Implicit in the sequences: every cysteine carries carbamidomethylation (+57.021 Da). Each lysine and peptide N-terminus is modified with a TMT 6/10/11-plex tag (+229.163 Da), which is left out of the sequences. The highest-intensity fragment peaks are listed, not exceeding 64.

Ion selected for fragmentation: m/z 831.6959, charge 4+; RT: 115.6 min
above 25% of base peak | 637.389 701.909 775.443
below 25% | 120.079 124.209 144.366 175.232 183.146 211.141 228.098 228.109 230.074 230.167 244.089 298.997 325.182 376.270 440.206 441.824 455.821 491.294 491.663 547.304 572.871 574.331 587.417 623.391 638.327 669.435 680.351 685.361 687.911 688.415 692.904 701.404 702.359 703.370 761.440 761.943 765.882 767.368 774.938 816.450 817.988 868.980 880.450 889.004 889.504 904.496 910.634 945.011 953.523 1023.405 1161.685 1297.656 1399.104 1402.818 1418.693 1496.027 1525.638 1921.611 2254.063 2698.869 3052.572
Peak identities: y1 = 376.270, y2 = 491.294, y3 = 638.327, y4 = 767.368, y5 = 880.450, b1 = 587.417, b4 = 910.634, b4^2 = 455.821, b6^2 = 572.871, b7^2 = 637.389, b8 = 1402.818, b8^2 = 701.909, b9^2 = 775.443, b11^2 = 889.004, b12^2 = 953.523, y3-64 = 574.331, y4-64 = 703.370, y5-64 = 816.450, b8-18^2 = 692.904, b12-17^2 = 945.011, int(PL-28) = 183.146, int(PL) = 211.141, int(ND) = 230.074, int(NE) = 244.089, int(PLN) = 325.182, int(PLND) = 440.206, Imm-F = 120.079, tag ion = 230.167, b11^2 M+1 = 889.504
Assignment: KPLISFEEFINEPLNDVLEM(+15.99)DK, firm
PTMs: oxidation on M20; Theoretical neutral mass: 3322.7979 Da; Error: -13.1 ppm; Explained intensity: 76%; Neutral mass: 3322.754 Da; Residues whose order the peaks leave open: P2-I4, S5-F6, I10-N11, P13-V17

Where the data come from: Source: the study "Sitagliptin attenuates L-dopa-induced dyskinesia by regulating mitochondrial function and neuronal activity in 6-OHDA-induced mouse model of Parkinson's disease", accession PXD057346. The sample was obtained from Mus musculus. Proteolytic enzyme: trypsin. The instrument was Orbitrap Exploris 240, and the fragmentation method was HCD.